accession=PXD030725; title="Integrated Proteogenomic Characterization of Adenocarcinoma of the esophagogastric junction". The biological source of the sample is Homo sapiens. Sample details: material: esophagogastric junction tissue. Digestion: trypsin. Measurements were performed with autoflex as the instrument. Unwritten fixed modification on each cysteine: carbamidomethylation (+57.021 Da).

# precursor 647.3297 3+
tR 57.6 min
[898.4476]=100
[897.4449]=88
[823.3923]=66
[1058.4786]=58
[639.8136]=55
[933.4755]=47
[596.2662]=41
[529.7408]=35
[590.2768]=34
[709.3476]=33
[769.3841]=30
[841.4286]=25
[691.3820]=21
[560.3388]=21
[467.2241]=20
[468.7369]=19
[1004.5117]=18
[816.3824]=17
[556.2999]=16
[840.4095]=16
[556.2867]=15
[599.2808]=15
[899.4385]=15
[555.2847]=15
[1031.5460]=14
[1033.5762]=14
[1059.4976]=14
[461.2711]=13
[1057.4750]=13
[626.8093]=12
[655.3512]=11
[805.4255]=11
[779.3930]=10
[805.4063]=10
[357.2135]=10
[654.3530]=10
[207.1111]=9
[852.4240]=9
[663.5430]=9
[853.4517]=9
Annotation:
  461.2711 y4
  560.3388 y5 +V
  691.3820 y6 +M
  805.4255 y7 +N
  933.4755 y8 +Q
  1004.5117 y9 +A
  467.2241 b4
  596.2662 b5 +E
  709.3476 b6 +L
  823.3923 b7 +N
  468.7369 b8++ +I
  897.4449 b16++
  357.2135 y3-NH3
Top candidate: HSELELNIAQNMVSQVK (confidence 0.99)
Modified residues: none
Elemental formula: C82H138N24O28S
Error: -8.3 ppm
Explained intensity: 41%
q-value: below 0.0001
Source protein: Nesprin-1 (SYNE1, Q8NF91)
Taxon: Homo sapiens
Precursor neutral mass: 1938.967 Da
Order taken from the database: H1-L4, S14-V16